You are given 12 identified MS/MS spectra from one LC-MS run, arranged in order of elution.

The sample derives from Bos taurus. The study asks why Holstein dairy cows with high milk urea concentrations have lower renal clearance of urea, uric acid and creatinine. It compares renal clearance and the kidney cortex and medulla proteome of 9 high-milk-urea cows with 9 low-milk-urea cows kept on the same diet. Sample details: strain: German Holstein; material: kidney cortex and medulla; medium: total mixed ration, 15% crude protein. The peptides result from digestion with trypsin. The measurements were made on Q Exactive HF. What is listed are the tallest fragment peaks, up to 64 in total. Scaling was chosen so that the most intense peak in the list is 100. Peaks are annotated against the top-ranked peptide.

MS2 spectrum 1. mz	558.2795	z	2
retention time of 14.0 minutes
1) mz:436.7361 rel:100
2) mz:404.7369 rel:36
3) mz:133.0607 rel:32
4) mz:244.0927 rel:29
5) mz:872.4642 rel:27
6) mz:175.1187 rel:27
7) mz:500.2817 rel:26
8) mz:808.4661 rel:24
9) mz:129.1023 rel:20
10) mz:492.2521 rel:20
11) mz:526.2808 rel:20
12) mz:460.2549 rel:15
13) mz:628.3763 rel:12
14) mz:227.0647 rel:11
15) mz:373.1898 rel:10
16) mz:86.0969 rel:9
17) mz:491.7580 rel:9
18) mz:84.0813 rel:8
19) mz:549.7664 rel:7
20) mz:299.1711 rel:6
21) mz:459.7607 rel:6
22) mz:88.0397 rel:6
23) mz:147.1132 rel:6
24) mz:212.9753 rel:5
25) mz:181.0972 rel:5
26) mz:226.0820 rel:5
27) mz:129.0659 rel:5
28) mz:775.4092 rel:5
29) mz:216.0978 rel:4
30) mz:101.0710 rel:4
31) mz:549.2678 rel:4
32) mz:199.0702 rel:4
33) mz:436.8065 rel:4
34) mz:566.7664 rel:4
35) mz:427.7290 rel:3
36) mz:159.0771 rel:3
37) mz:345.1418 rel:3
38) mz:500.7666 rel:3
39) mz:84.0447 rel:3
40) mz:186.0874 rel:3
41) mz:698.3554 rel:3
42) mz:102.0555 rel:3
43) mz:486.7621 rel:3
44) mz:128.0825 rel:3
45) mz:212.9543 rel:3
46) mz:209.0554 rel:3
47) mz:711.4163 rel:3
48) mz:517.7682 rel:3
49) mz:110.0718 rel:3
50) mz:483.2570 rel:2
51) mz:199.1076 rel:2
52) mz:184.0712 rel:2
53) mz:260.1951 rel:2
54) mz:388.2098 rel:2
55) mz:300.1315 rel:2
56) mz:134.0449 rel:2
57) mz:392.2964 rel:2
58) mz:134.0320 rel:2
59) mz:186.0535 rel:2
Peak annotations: 175.12 [y1]; 500.28 [y4]; 628.38 [y5]; 775.41 [y6]; 388.21 [y6²⁺]; 872.46 [y7]; 436.74 [y7²⁺]; 500.77 [y8²⁺]; 244.09 [b2]; 483.26 [y4-NH3]; 711.42 [y6-CH4SO]; 808.47 [y7-CH4SO]; 404.74 [y7-CH4SO²⁺]; 427.73 [y7-H2O²⁺]; 491.76 [y8-H2O²⁺]; 492.25 [y8-NH3²⁺]; 226.08 [b2-H2O]; 227.06 [b2-NH3]; 300.13 [b5-NH3²⁺]; 88.04 [a1]; 216.10 [a2]; 526.28 [precursor-CH4SO²⁺]; 549.27 [precursor-H2O²⁺]; 549.77 [precursor-NH3²⁺]; 373.19 [int PM[+15.9949]K]; 698.36 [int PM[+15.9949]KPLD]; 84.04 [immonium Q-NH3]; 84.08 [immonium K-NH3]; 86.10 [immonium L/I]; 101.07 [immonium Q]
Rank 1: DQPM[+15.9949]KPLDR (high, 99%)

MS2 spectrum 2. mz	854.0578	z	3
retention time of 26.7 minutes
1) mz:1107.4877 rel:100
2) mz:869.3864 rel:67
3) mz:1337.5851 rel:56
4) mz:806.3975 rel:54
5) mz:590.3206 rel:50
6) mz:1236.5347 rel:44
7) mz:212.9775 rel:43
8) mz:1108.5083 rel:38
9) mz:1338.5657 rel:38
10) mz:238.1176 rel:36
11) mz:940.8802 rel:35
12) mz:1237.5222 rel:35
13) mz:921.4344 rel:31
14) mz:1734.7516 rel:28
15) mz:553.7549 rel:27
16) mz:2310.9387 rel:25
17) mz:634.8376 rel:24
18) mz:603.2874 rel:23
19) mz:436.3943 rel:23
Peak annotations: 590.32 [y6]; 806.40 [y8]; 921.43 [y9]; 1107.49 [y11]; 1236.53 [y12]; 1337.59 [y13]; 869.39 [b7]; 553.75 [b10-H2O²⁺]; 603.29 [b11-H2O²⁺]
Rank 1: LQQHQSM[+15.9949]PGTVTEGEDTDGGTLSR (fairly high, 90%)

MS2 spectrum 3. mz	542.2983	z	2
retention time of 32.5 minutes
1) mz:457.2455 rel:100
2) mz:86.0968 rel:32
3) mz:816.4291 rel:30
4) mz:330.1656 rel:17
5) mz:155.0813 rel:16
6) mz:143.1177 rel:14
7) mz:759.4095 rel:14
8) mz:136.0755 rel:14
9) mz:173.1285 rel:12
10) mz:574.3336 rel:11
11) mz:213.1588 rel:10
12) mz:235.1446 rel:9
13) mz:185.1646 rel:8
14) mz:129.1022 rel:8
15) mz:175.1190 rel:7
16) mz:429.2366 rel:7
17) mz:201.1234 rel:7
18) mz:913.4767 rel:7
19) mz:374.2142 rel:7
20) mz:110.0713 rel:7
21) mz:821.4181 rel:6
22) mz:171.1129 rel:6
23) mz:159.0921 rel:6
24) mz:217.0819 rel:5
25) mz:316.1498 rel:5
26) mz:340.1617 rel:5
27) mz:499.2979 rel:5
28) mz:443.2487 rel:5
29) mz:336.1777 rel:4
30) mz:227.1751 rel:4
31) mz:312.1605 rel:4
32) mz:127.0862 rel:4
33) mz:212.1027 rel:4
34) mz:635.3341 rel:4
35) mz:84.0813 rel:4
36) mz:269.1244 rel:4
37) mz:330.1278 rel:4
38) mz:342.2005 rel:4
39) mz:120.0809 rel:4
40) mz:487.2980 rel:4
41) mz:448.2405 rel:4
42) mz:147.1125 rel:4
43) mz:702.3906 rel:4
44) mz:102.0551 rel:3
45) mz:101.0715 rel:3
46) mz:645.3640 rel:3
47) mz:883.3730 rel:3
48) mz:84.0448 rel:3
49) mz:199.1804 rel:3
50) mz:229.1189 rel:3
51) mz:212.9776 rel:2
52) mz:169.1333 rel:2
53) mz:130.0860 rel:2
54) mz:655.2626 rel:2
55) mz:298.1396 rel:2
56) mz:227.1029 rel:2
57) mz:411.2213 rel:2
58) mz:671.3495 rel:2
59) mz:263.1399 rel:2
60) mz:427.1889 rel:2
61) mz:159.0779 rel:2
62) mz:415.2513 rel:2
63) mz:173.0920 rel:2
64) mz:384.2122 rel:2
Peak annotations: 175.12 [y1]; 374.21 [y4]; 487.30 [y5]; 574.33 [y6]; 645.36 [y7]; 702.39 [y8]; 759.41 [y9]; 816.43 [y10]; 913.48 [y11]; 457.25 [y11²⁺]; 171.11 [b2]; 448.24 [y11-H2O²⁺]; 143.12 [a2]; 127.09 [int PG-CO]; 155.08 [int PG]; 159.08 [int AS]; 173.13 [int SL-CO]; 201.12 [int SL]; 212.10 [int PGG]; 269.12 [int PGGG]; 340.16 [int PGGGA]; 86.10 [immonium L/I]
Rank 1: GLPGGGASLGAAR (high, 99%)

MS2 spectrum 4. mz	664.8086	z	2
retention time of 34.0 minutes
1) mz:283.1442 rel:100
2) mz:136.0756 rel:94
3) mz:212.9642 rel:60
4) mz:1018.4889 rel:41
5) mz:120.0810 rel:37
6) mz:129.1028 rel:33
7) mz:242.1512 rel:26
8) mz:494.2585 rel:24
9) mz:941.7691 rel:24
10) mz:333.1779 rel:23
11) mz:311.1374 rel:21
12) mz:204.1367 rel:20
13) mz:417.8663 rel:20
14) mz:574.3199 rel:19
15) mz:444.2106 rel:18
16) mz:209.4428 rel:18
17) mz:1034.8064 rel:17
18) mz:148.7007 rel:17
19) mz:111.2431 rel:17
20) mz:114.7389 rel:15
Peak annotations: 204.14 [y2]; 333.18 [y3]; 574.32 [y5]; 1018.49 [y9]; 311.14 [b2]; 129.10 [y1-H2O]; 444.21 [y4-NH3]; 283.14 [a2]; 242.15 [int QL]; 120.08 [immonium F]; 136.08 [immonium Y]
Rank 1: YFSDNQLQEGK (fairly high, 90%)

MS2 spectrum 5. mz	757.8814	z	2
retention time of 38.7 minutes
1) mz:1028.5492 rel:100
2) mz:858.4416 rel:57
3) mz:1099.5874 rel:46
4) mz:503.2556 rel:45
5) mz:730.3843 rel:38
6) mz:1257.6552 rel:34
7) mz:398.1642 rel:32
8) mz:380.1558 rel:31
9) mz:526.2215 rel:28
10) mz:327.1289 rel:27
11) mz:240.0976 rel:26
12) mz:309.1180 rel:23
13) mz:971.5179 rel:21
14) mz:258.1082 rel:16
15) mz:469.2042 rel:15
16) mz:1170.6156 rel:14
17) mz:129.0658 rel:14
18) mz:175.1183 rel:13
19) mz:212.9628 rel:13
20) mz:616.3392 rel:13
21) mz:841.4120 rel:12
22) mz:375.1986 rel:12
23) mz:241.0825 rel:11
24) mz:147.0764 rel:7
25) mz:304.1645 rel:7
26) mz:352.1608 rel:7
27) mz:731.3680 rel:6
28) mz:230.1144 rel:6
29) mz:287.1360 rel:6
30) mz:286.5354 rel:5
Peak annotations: 175.12 [y1]; 304.16 [y2]; 375.20 [y3]; 503.26 [y5]; 616.34 [y6]; 730.38 [y7]; 858.44 [y8]; 971.52 [y9]; 1028.55 [y10]; 1099.59 [y11]; 1170.62 [y12]; 1257.66 [y13]; 258.11 [b2]; 287.14 [y2-NH3]; 841.41 [y8-NH3]; 240.10 [b2-H2O]; 241.08 [b2-NH3]; 327.13 [b3-H2O]; 398.16 [b4-H2O]; 469.20 [b5-H2O]; 526.22 [b6-H2O]; 230.11 [a2]; 129.07 [int AG]
Rank 1: EQSAAGLQNLGAAER (high, 99%)

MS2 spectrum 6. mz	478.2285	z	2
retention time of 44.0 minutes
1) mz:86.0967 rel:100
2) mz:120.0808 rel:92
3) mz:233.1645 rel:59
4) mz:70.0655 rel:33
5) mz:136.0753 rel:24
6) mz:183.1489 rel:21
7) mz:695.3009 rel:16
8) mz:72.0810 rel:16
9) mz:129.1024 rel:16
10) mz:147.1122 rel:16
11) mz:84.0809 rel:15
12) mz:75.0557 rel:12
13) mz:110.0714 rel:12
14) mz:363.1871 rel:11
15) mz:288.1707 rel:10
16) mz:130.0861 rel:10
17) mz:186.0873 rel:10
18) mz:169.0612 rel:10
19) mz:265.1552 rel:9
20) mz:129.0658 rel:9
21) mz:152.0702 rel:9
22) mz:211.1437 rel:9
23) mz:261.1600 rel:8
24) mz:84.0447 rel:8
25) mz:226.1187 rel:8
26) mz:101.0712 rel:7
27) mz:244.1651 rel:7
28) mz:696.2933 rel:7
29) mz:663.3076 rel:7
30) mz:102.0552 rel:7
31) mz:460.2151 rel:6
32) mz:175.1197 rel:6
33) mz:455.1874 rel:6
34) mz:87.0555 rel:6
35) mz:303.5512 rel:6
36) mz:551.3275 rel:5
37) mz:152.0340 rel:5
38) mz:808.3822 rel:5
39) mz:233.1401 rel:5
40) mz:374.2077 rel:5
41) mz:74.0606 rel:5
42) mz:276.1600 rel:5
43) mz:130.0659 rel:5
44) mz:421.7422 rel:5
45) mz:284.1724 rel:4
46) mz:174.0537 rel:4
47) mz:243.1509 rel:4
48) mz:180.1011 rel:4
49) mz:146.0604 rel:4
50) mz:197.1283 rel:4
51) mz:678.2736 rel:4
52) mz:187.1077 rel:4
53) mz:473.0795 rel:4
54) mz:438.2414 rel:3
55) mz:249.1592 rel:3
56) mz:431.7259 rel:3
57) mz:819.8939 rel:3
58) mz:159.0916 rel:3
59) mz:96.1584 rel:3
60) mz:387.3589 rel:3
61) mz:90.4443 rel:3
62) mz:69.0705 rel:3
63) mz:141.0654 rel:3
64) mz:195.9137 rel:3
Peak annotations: 147.11 [y1]; 276.16 [y2]; 363.19 [y3]; 695.30 [y6]; 808.38 [y7]; 261.16 [b2]; 129.10 [y1-H2O]; 130.09 [y1-NH3]; 678.27 [y6-NH3]; 243.15 [b2-H2O]; 233.16 [a2]; 84.04 [immonium E-H2O]; 84.08 [immonium K-NH3]; 86.10 [immonium L/I]; 101.07 [immonium Q]; 102.06 [immonium E]; 120.08 [immonium F]
Rank 1: FIQM[+15.9949]GSEK (fairly high, 90%)

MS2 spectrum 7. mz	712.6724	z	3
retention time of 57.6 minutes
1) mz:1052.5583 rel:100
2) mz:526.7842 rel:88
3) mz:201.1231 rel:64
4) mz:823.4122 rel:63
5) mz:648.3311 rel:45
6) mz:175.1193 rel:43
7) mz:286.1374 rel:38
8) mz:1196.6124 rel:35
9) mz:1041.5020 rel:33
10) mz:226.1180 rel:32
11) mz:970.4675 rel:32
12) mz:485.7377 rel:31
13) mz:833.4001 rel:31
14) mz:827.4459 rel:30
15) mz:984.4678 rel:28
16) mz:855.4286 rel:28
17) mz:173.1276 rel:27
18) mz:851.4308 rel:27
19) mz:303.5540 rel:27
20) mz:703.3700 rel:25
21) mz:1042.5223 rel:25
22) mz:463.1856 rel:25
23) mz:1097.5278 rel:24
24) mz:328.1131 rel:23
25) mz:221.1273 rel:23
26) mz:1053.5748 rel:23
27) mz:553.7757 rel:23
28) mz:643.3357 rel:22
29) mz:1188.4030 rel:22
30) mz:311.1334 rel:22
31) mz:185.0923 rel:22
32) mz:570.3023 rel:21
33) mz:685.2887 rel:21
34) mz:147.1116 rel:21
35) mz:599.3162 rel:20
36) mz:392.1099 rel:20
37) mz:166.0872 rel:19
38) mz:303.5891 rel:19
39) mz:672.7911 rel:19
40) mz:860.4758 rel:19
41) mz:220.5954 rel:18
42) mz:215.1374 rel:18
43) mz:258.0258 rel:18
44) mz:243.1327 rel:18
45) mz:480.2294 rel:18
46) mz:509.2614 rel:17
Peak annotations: 175.12 [y1]; 648.33 [y6]; 833.40 [y8]; 970.47 [y9]; 485.74 [y9²⁺]; 1041.50 [y10]; 823.41 [y15²⁺]; 392.11 [b3]; 166.09 [y3-H2O²⁺]; 328.11 [b3-CH4SO]
Rank 1: M[+15.9949]EDVYQTLVAHGQALDSSR (fairly high, 90%)

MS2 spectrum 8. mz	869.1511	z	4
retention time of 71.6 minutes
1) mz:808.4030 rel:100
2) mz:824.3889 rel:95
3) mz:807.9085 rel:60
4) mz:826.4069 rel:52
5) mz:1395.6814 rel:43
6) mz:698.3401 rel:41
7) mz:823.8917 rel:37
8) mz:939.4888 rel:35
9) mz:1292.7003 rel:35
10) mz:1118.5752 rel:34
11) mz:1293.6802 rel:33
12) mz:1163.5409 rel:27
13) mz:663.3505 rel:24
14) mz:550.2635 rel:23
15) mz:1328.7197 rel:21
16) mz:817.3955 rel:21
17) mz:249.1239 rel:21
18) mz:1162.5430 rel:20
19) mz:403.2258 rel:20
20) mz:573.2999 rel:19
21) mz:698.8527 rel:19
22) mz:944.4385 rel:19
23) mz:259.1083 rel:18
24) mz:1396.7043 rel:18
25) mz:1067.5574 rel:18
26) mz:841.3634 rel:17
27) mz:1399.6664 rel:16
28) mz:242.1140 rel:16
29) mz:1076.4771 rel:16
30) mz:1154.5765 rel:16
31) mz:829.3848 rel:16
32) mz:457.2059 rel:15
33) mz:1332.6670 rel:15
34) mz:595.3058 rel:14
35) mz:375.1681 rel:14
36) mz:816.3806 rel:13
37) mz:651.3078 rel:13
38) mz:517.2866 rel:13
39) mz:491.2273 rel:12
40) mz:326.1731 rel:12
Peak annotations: 403.23 [y4]; 550.26 [y5]; 663.35 [y6]; 826.41 [y7]; 939.49 [y8]; 1067.56 [y9]; 1154.58 [y10]; 1395.68 [y13]; 698.34 [y13²⁺]; 1076.48 [b10]; 259.11 [b2-H2O]; 249.12 [a2]; 242.11 [int GSP]
Rank 1: EFGSPDGVC[+71.0371]LHSVDAAFTC[+71.0371]PGSSQLYIM[+15.9949]AGQK (fairly high, 90%)

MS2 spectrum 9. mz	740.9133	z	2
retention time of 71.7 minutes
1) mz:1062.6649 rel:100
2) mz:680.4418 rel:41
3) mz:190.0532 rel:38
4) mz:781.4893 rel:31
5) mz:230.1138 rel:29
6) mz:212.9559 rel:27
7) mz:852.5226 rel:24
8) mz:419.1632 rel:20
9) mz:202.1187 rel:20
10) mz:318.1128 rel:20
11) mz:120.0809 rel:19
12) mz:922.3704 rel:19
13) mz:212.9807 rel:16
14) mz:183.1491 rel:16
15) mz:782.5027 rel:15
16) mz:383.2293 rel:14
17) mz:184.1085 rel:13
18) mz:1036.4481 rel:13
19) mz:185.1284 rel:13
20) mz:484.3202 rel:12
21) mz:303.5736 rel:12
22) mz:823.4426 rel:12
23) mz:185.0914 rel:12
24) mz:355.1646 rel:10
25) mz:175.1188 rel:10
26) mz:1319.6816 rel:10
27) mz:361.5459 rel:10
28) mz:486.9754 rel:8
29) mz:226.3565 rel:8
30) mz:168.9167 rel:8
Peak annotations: 175.12 [y1]; 484.32 [y4]; 680.44 [y6]; 781.49 [y7]; 852.52 [y8]; 1062.66 [y10]; 190.05 [b1]; 318.11 [b2]; 419.16 [b3]; 185.13 [int LA]; 202.12 [int QT-CO]; 230.11 [int QT]; 383.23 [int TPLA]
Rank 1: [+42.0106]-M[+15.9949]QTPLATPVPVLR (high, 99%)

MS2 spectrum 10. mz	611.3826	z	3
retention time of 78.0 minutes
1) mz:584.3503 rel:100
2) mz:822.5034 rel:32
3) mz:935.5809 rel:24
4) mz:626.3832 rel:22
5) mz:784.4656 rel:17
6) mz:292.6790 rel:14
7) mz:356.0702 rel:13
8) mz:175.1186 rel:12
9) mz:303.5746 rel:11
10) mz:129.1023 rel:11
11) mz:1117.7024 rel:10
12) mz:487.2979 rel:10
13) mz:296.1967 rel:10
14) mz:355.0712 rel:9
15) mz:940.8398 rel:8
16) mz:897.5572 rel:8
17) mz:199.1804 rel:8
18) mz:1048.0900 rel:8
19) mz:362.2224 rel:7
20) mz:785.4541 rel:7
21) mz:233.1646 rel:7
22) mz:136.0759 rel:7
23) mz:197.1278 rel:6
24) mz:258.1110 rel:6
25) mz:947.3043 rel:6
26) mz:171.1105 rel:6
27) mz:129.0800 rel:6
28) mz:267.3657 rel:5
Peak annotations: 175.12 [y1]; 487.30 [y5]; 584.35 [y6]; 292.68 [y6²⁺]; 784.47 [y8]; 897.56 [y9]; 626.38 [b6]; 362.22 [b7²⁺]; 822.50 [b8]; 1117.70 [b11-H2O]; 171.11 [int AV]; 197.13 [int VP]; 296.20 [int VPV]
Rank 1: KVVEAVPVLLSIPGLAAR (fairly high, 90%)

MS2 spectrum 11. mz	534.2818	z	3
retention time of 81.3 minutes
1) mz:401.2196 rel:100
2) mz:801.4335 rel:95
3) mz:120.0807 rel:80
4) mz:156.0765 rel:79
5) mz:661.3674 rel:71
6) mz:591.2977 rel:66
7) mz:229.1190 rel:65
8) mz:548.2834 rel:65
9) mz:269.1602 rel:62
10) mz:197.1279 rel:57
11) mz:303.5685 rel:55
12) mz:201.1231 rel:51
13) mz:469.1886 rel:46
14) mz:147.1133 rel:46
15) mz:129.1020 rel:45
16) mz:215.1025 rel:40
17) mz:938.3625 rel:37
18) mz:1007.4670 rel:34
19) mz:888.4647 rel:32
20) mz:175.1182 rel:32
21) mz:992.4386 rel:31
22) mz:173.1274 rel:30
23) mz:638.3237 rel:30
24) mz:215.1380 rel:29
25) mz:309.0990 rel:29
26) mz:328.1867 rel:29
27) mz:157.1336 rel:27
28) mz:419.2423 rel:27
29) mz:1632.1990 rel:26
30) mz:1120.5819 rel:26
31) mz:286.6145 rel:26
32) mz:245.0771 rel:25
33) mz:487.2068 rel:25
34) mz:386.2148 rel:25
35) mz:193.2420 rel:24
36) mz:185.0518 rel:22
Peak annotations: 147.11 [y1]; 591.30 [y5]; 801.43 [y7]; 401.22 [y7²⁺]; 888.46 [y8]; 487.21 [b4]; 129.10 [y1-H2O]; 469.19 [b4-H2O]; 215.14 [a2]
Rank 1: ELEDLLSPLEESVK (fairly high, 90%)

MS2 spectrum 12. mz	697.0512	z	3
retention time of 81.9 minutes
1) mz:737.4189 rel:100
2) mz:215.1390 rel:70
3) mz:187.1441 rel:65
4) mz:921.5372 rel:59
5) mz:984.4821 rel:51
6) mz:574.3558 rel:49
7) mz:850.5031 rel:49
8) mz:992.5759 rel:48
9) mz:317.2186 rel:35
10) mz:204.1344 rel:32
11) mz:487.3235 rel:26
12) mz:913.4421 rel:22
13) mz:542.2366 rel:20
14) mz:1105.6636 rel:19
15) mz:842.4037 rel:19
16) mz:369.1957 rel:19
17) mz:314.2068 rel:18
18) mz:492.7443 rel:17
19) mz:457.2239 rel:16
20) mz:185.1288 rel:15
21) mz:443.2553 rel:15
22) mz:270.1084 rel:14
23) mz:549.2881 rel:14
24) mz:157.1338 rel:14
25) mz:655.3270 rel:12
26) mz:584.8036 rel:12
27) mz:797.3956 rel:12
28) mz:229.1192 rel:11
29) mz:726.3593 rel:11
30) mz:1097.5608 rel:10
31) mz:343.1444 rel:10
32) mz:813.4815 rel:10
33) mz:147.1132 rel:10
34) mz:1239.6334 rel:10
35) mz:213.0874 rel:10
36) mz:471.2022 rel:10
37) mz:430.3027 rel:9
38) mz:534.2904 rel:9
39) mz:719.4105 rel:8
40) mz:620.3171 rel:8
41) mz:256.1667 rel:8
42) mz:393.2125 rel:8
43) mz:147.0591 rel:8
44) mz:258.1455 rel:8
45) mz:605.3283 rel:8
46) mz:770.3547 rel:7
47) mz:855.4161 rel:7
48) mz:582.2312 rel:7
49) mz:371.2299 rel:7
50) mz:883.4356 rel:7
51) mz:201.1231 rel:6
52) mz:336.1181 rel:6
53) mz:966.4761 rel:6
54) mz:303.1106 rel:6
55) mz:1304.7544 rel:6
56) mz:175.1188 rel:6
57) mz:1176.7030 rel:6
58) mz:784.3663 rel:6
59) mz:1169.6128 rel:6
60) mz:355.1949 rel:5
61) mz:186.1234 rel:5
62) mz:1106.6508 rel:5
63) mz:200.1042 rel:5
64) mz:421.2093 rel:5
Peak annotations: 147.11 [y1]; 204.13 [y2]; 317.22 [y3]; 430.30 [y4]; 487.32 [y5]; 574.36 [y6]; 737.42 [y7]; 850.50 [y8]; 921.54 [y9]; 992.58 [y10]; 1105.66 [y11]; 1176.70 [y12]; 1304.75 [y14]; 215.14 [b2]; 314.21 [b3]; 443.26 [b4]; 842.40 [b8]; 913.44 [b9]; 984.48 [b10]; 1097.56 [b11]; 1239.63 [b13]; 186.12 [y2-H2O]; 719.41 [y7-H2O]; 966.48 [b10-H2O]; 187.14 [a2]; 157.13 [int AL-CO]; 185.13 [int AL]; 200.10 [int GAA]; 201.12 [int VE-CO]; 229.12 [int VE]; 256.17 [int AAL]; 258.15 [int SGL]; 303.11 [int AC[+71.0371]G]; 343.14 [int PAC[+71.0371]]; 371.23 [int SGLL]; 421.21 [int IYSG]; 471.20 [int PAC[+71.0371]GA]; 542.24 [int PAC[+71.0371]GAA]
Rank 1: TLVEPAC[+71.0371]GAALAAIYSGLLGK (high, 99%)